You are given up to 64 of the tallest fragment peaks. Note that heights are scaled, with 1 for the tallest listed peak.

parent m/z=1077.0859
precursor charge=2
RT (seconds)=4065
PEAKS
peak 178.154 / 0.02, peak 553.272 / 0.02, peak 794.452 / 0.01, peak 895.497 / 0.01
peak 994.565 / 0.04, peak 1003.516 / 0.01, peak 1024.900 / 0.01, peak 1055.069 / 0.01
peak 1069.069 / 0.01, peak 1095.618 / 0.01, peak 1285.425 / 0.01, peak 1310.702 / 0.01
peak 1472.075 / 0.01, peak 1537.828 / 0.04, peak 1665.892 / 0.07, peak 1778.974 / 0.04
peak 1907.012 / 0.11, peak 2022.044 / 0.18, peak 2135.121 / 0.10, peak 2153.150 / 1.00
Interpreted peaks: 553.27 is b5 | 794.45 is b7 | 895.50 is b8 | 994.57 is b9 | 1095.62 is b10 | 1310.70 is b12 | 1537.83 is b14 | 1665.89 is b15 | 1778.97 is b16 | 2022.04 is b18 | 2153.15 is prec
Candidate: (-17.03)-QGRLDKLTVTSQNLQLENL
Conf.: almost certain, 99%
Close rivals: n/a
Intensity explained: 82% | Backbone bonds with an ion: 10 of 18 | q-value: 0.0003 | Observed mass: 2152.157 Da | Order not shown by the fragments: Q1-D5, K6-L7, S11-Q12, N13-L14, E17-N18

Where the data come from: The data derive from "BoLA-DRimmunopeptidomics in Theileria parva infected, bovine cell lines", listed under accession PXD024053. Species sampled: Bos taurus. No digest: the peptides were measured without adding a protease.